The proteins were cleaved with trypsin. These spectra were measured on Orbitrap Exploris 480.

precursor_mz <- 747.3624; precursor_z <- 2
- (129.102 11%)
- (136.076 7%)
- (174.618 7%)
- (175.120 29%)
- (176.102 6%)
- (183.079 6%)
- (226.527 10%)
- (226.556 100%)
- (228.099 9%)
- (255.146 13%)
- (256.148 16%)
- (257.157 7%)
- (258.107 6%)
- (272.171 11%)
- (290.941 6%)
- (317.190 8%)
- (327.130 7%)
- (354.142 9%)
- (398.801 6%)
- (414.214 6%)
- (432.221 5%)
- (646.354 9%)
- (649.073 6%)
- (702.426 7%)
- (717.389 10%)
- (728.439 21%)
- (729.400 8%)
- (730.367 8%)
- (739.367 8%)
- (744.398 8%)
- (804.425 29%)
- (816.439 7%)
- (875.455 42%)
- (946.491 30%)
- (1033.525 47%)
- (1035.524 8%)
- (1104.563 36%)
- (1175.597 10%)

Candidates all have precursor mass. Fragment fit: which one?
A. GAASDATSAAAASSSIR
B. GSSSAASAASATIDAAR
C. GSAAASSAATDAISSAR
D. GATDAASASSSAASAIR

B, peptide GSSSAASAASATIDAAR. b and y ions matched to peaks: 1 for A, 11 for B, 1 for C and 1 for D.

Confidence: 0.99
Fragment matches: 175.120 [y1], 258.107 [internal DAA], 317.190 [y3], 414.214 [y4-H2O], 432.221 [y4], 646.354 [y6], 717.389 [y7], 804.425 [y8], 875.455 [y9], 946.491 [y10], 1033.525 [y11], 1104.563 [y12], 1175.597 [y13]